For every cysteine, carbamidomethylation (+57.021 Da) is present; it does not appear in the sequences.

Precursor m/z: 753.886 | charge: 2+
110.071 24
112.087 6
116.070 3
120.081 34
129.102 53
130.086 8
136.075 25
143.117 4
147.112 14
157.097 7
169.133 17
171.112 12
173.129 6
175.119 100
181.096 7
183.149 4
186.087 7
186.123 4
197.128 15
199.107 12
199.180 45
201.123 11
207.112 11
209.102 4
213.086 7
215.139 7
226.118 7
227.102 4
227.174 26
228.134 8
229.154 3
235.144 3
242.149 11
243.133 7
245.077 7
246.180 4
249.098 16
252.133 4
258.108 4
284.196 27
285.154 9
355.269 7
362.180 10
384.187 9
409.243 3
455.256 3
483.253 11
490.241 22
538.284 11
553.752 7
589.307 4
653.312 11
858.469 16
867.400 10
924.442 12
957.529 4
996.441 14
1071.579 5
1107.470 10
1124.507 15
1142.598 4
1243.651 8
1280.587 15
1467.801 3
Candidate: LLGVQEDVDEYVK
Posterior probability: 99%
Monoisotopic mass: 1505.7613 Da; Protein: Reticulocalbin-2 (RCN2, Q14257); Position in protein: 44-56
What each peak is:
* 129.102 = y(1)-H2O+
* 199.180 = a(2)+
* 284.196 = b(3)+
* 227.174 = b(2)+
* 136.075 = Y immonium
* 1280.587 = y(11)+
* 1124.507 = y(9)+
* 147.112 = y(1)+
* 996.441 = y(8)+
* 538.284 = y(4)+
* 653.312 = y(5)+
* 867.400 = y(7)+
* 1107.470 = y(9)-NH3+
* 285.154 = internal-GVQ
* 130.086 = y(1)-NH3+
* 553.752 = y(9)-H2O++
* 246.180 = y(2)+
* 409.243 = y(3)+
* 229.154 = y(2)-NH3+

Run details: The sample is from Homo sapiens. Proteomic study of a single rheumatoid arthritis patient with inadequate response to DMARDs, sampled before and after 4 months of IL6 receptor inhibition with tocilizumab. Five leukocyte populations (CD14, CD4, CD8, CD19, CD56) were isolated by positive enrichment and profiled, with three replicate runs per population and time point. Recorded for this sample: clinical group: rheumatoid arthritis; material: CD4+ T cells; treatment: tocilizumab; time: 4 months; method: LC-MS/MS Q Exactive. The fragments were produced by HCD.